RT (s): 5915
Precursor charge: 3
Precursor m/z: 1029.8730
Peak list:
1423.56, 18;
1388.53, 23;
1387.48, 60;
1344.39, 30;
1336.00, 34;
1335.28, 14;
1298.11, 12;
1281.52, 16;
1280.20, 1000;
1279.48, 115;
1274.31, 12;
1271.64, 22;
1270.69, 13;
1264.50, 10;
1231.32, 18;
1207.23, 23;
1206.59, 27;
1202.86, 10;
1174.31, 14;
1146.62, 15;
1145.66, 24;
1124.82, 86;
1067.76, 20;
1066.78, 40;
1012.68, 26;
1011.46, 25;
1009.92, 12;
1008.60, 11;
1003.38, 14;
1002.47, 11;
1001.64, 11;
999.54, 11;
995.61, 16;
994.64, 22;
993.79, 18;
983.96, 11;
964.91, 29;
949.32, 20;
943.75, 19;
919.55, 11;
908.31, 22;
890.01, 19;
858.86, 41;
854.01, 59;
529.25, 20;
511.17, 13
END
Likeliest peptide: ELASQPDVDGFLVGGASLK(+58.01)PEFVDIINAK
Confidence: 65%
Measured neutral mass: 3086.597 Da
Matched peaks:
1145.66: y(10)
858.86: y(16)++
964.91: y(18)++
1124.82: y(21)++
1280.20: y(24)++
854.01: y(24)+++
1344.39: y(25)++
949.32: y(27)+++
1012.68: b(10)
1011.46: b(20)-H2O++
1146.62: y(10) M+1

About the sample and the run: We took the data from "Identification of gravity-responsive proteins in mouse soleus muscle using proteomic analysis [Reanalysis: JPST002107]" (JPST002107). Sampled organism(s): Mus musculus. Protein cleavage by trypsin. Spectra were acquired by CID fragmentation; the instrument was LTQ Orbitrap Elite. Low-resolution MS/MS; allow 0.5 m/z on fragment masses.